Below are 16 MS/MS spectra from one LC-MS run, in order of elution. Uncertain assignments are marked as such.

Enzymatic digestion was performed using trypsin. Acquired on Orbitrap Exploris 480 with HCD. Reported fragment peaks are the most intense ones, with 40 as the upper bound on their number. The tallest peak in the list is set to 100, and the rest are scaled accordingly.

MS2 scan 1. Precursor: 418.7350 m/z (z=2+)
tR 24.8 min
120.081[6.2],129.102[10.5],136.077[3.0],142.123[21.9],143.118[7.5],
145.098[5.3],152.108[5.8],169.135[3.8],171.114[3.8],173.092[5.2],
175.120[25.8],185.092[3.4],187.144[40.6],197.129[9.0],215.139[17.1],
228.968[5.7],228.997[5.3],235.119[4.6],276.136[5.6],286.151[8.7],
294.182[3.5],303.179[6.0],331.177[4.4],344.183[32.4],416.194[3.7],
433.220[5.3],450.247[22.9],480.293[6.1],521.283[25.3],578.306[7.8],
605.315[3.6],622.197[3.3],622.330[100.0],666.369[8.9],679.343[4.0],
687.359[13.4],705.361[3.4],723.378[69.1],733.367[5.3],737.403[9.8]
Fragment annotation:
* 175.120 = y1
* 303.179 = y2
* 450.247 = y3
* 521.283 = y4
* 622.330 = y5
* 723.378 = y6
* 215.139 = b2
* 286.151 = y2-NH3
* 433.220 = y3-NH3
* 705.361 = y6-H2O
* 197.129 = b2-H2O
* 187.144 = a2
* 145.098 = internal-TA-CO
* 173.092 = internal-TA
* 276.136 = internal-FQ
* 120.081 = imm. F
Likeliest peptide: ITTAFQR (98%)
Mods: none | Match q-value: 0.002 | Order taken from the database: none

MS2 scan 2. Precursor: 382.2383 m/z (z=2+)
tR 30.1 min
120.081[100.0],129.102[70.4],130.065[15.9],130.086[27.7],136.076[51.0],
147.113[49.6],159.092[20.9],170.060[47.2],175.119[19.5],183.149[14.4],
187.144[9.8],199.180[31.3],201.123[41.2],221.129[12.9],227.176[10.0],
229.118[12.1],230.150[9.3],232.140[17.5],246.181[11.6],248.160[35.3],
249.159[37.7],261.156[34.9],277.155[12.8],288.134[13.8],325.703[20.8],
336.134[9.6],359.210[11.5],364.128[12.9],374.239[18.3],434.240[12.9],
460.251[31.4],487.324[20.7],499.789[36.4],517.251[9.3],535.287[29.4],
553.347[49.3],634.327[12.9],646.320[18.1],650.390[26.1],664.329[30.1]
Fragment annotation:
* 147.113 = y1
* 261.156 = y3
* 374.239 = y4
* 487.324 = y5
* 277.155 = b2
* 129.102 = y1-H2O
* 130.086 = y1-NH3
* 249.159 = a2
* 136.076 = imm. Y
Likeliest peptide: YLILGGK (75%)

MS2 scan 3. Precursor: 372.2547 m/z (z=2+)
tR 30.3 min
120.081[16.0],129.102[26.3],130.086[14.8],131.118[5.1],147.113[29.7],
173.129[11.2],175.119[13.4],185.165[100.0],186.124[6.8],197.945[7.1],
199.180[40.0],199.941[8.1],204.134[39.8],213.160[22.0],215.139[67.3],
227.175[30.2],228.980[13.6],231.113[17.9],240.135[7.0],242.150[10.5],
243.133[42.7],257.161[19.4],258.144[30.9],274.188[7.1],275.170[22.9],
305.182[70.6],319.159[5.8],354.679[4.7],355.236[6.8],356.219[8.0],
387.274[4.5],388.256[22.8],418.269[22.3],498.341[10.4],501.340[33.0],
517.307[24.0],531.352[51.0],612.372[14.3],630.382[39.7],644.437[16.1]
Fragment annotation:
* 147.113 = y1
* 204.134 = y2
* 305.182 = y3
* 418.269 = y4
* 531.352 = y5
* 644.437 = y6
* 213.160 = b2
* 129.102 = y1-H2O
* 130.086 = y1-NH3
* 186.124 = y2-H2O
* 185.165 = a2
Likeliest peptide: VIIITGK (80%) / VLLITGK (20%)

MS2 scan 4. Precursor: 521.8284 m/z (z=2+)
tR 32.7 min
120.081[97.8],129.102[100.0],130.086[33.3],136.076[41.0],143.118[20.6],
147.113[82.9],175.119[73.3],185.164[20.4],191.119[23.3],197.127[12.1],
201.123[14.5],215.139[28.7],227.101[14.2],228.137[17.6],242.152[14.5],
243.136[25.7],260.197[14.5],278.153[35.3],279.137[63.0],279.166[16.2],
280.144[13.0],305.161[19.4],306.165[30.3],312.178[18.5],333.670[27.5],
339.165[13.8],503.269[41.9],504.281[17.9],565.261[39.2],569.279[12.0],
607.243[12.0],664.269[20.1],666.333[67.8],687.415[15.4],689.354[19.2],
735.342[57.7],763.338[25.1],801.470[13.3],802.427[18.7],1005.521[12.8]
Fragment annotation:
* 147.113 = y1
* 801.470 = y7
* 129.102 = y1-H2O
* 130.086 = y1-NH3
Likeliest peptide: KLLLLGEEK (50%)

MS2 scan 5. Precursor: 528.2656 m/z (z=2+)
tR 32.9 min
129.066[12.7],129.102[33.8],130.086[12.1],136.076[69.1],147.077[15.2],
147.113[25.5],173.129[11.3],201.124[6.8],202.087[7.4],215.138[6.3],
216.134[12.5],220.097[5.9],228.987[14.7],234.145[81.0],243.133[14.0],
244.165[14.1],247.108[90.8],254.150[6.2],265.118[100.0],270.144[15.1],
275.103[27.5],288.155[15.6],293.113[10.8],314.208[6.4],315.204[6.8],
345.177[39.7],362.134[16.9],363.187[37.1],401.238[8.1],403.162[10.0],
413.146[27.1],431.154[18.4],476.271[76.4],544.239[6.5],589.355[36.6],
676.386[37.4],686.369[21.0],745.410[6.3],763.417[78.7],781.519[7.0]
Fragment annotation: none made
Likeliest peptide: no reliable match

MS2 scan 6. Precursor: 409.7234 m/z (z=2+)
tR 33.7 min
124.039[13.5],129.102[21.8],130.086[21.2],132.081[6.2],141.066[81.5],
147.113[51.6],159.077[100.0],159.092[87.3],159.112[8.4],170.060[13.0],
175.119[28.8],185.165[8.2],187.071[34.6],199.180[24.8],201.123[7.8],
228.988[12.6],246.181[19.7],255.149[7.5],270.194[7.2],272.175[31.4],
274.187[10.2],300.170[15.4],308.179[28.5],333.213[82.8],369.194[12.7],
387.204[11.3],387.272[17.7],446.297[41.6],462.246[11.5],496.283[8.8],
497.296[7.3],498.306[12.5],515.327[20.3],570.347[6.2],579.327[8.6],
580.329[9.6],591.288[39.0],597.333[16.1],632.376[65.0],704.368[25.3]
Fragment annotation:
* 147.113 = y1
* 246.181 = y2
* 333.213 = y3
* 446.297 = y4
* 632.376 = y5
* 187.071 = b2
* 129.102 = y1-H2O
* 130.086 = y1-NH3
* 308.179 = y5-NH3++
* 159.077 = a2
* 201.123 = internal-IS
* 272.175 = internal-WI-CO
* 300.170 = internal-WI
* 369.194 = internal-WIS-H2O
* 387.204 = internal-WIS
* 159.092 = imm. W
Likeliest peptide: GEWISVK (90%)
Mods: none | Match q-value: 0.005 | Order taken from the database: G1-E2

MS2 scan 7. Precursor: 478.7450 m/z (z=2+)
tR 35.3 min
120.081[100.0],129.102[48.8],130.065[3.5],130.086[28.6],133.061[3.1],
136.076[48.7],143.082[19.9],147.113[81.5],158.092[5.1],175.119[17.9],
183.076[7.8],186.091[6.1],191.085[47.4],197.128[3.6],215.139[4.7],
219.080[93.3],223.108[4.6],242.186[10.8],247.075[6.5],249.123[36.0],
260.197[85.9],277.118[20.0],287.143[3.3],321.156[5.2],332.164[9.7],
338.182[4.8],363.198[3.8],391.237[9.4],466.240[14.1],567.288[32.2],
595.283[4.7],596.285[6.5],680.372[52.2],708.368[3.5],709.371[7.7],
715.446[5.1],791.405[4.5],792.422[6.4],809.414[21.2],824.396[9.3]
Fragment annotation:
* 175.119 = y1
* 338.182 = y2
* 466.240 = y3
* 567.288 = y4
* 680.372 = y5
* 809.414 = y6
* 277.118 = b2
* 158.092 = y1-NH3
* 321.156 = y2-NH3
* 791.405 = y6-H2O
* 249.123 = a2
* 197.128 = internal-IT-H2O
* 215.139 = internal-IT
* 120.081 = imm. F
* 136.076 = imm. Y
Likeliest peptide: FEITQYR (98%)
Mods: none | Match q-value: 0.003 | Order taken from the database: none

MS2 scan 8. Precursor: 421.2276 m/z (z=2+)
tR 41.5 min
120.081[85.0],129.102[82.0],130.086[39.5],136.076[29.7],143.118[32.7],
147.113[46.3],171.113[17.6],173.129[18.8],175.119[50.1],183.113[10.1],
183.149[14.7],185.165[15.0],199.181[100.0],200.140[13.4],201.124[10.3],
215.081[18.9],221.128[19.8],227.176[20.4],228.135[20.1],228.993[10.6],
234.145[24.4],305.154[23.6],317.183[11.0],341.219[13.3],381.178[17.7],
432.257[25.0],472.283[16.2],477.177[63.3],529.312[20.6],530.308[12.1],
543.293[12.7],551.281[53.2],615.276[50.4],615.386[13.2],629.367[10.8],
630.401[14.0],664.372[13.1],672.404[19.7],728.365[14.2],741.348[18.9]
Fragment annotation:
* 147.113 = y1
* 234.145 = y2
* 381.178 = y3
* 615.276 = y5
* 728.365 = y6
* 227.176 = b2
* 129.102 = y1-H2O
* 130.086 = y1-NH3
* 317.183 = y3-CH4SO
* 551.281 = y5-CH4SO
* 664.372 = y6-CH4SO
* 199.181 = a2
* 120.081 = imm. F
Likeliest peptide: LLSFM(+15.99)SK (85%)
Mods: oxidation on M5 | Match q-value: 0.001 | Order taken from the database: S3-F4

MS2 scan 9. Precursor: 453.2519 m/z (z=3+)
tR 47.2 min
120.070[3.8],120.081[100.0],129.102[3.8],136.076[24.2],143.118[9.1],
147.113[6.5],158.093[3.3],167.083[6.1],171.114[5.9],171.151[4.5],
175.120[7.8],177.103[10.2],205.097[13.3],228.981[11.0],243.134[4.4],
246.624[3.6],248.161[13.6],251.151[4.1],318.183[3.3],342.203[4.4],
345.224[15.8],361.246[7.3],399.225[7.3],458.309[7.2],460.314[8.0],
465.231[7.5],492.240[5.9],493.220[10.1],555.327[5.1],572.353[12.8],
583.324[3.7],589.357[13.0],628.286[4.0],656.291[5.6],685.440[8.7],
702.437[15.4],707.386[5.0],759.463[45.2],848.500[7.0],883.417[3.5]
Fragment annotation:
* 175.120 = y1
* 345.224 = y3
* 458.309 = y4
* 572.353 = y5
* 685.440 = y6
* 848.500 = y7
* 158.093 = y1-NH3
* 555.327 = y5-NH3
* 492.240 = b4-H2O
* 493.220 = b4-NH3
* 246.624 = b4-H2O++
* 656.291 = b5-NH3
* 883.417 = b7-NH3
* 136.076 = imm. Y
Likeliest peptide: QMLHYLNLGIR (99%)
Mods: none | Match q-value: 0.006 | Order taken from the database: Q1-H4, G9-I10

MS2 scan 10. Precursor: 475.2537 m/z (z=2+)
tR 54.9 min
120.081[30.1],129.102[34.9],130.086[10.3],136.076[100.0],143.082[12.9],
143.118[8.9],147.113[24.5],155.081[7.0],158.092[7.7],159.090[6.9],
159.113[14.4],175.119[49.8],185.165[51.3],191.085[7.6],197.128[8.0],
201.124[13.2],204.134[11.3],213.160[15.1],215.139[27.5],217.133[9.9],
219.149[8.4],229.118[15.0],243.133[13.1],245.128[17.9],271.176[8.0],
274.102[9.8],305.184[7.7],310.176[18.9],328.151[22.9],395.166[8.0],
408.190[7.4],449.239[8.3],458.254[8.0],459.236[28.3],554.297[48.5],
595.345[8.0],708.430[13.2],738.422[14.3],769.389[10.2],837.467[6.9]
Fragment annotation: none made
Likeliest peptide: no confident match

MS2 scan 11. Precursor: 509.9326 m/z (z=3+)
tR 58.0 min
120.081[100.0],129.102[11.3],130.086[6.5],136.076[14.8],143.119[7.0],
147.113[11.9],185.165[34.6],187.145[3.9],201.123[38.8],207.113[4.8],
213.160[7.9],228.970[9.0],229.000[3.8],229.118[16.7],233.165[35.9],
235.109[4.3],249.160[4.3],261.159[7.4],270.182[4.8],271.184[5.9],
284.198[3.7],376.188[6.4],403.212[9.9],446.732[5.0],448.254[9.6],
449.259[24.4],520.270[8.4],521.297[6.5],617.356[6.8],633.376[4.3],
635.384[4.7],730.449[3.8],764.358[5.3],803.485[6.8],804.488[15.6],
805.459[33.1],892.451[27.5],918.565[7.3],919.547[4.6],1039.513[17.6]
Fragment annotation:
* 147.113 = y1
* 403.212 = y6++
* 892.451 = y7
* 446.732 = y7++
* 1039.513 = y8
* 520.270 = y8++
* 261.159 = b2
* 376.188 = b3
* 129.102 = y1-H2O
* 130.086 = y1-NH3
* 233.165 = a2
* 201.123 = internal-ID-CO
* 207.113 = internal-FS-CO
* 229.118 = internal-ID
* 235.109 = internal-FS
* 120.081 = imm. F
Likeliest peptide: FIDIFSPERFEK (95%)
Mods: none | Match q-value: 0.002 | Order taken from the database: F1-I2, P7-E11

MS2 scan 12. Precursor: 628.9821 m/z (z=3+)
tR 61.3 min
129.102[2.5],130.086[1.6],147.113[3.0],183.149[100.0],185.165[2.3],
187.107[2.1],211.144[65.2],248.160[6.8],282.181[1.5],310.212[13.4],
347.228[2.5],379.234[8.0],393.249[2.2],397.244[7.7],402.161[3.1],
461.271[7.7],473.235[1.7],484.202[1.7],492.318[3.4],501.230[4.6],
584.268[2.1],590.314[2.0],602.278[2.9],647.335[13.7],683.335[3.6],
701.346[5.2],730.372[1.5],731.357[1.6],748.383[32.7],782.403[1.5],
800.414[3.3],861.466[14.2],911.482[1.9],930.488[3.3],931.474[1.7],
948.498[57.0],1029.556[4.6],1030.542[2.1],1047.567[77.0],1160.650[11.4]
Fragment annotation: none made
Likeliest peptide: not identified

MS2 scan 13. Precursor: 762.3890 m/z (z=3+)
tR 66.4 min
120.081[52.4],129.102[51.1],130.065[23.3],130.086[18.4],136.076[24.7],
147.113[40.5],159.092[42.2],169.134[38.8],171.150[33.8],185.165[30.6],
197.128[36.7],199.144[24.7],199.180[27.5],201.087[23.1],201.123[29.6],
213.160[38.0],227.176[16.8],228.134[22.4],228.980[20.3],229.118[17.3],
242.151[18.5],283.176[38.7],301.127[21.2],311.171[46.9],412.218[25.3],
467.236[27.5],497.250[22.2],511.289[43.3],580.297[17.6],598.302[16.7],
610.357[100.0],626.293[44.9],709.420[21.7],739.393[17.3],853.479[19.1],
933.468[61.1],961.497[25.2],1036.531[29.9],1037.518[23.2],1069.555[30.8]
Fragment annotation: none made
Likeliest peptide: not identified

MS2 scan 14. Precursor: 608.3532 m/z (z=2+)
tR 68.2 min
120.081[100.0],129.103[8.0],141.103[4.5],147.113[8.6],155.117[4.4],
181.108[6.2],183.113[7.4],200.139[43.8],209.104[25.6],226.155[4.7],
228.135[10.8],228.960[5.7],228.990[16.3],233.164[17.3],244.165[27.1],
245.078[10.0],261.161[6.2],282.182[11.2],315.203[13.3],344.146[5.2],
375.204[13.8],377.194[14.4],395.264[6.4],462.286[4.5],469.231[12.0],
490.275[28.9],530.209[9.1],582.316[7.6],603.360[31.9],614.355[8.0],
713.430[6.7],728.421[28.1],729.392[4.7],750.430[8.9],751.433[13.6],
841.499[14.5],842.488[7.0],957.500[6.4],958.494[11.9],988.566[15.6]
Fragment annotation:
* 147.113 = y1
* 728.421 = y6
* 841.499 = y7
* 988.566 = y8
* 228.135 = b2
* 375.204 = b3
* 129.103 = y1-H2O
* 200.139 = a2
* 469.231 = internal-PLEE
* 582.316 = internal-PLEEI
* 120.081 = imm. F
Likeliest peptide: NLFIPLEEIK (70%)
Likely interfering peptide: HAPAIIFIDEVDAIAPK/3 at m/z 607.34, with b2 209.104, y2 244.165, y3 315.203, b4 377.194, b5 490.275, b6 603.360, y6 614.355, b7 750.430

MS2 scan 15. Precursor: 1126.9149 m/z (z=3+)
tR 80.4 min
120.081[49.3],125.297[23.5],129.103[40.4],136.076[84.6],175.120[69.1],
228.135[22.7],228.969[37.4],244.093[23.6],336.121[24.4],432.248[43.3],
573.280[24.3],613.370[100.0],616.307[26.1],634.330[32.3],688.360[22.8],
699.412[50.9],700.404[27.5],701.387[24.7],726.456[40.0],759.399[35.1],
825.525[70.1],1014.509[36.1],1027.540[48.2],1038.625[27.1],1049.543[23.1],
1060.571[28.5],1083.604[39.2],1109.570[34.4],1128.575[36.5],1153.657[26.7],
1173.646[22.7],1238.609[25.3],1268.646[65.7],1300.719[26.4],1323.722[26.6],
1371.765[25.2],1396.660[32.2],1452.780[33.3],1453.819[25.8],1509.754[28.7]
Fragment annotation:
* 175.120 = y1
* 613.370 = y5
* 726.456 = y6
* 825.525 = y7
* 1038.625 = y9
* 1153.657 = y10
* 1300.719 = y11
* 1371.765 = y12
* 634.330 = b6
* 759.399 = y13-NH3++
* 616.307 = b6-H2O
* 120.081 = imm. F
* 136.076 = imm. Y
Likeliest peptide: GYTVNVPLPPGTADDAYIYAFDNVVIPLLDR (90%)
Mods: none | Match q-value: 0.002 | Order taken from the database: G1-V6, P7-Y19, N23-V24, P27-D30

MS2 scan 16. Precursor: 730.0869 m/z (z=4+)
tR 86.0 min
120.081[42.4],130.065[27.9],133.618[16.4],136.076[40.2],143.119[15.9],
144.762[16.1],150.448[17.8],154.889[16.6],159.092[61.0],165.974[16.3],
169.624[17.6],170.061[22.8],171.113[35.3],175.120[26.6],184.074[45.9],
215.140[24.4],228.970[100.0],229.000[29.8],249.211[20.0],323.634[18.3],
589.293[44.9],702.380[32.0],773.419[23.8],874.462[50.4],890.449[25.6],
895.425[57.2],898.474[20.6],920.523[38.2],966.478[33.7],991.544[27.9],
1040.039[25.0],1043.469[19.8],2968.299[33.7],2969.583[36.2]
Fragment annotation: none made
Likeliest peptide: no reliable match